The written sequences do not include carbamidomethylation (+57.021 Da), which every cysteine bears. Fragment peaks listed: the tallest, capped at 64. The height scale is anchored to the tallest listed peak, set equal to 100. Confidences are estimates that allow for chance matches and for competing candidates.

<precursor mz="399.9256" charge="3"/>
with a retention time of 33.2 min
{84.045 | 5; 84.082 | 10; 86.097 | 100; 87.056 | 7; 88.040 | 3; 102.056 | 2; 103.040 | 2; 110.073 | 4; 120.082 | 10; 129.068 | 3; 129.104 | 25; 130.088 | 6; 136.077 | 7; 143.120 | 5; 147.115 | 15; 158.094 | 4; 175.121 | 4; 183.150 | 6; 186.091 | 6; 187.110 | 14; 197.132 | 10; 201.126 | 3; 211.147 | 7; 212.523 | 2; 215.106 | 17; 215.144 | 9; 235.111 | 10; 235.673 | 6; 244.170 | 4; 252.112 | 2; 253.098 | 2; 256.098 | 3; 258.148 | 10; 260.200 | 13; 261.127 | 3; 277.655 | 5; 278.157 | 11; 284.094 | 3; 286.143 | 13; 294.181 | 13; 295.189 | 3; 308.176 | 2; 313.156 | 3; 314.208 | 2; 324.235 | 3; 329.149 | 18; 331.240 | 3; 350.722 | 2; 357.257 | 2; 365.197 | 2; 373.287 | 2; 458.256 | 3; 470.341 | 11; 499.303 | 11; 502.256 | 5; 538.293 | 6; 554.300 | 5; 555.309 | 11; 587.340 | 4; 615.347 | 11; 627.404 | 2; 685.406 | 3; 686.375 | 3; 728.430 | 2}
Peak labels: 84.082 is immonium K-NH3, 86.097 is immonium L/I, 110.073 is immonium H, 129.104 is y1-H2O+, 130.088 is y1-NH3+, 147.115 is y1+, 235.673 is y4++, 252.112 is int. HGG, 260.200 is y2+, 308.176 is b6++, 324.235 is int. LLP, 365.197 is int. HGGL, 373.287 is y3+, 470.341 is y4+, 502.256 is b5+, 615.347 is b6+, 728.430 is b7+
Proposed sequence: IHHGGLLPILK
Certainty: 99%
Alternative assignments: none
Chemical formula: C57H96N16O12 | Share of listed intensity explained: 44% | Source protein: Exosome RNA helicase MTR4 (MTREX, P42285) | Location: 454-464 | Specificity: one end was not made by the enzyme | Order not fixed by the main ion series: I1-G5

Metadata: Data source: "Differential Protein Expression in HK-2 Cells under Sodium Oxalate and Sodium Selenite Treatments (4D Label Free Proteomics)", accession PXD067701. Sample origin: Homo sapiens. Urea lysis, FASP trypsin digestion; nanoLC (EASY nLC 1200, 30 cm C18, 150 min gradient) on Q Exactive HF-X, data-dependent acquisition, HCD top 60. Sample conditions: strain: HK-2; material: cells. For digestion, trypsin was used. Fragmentation method: HCD.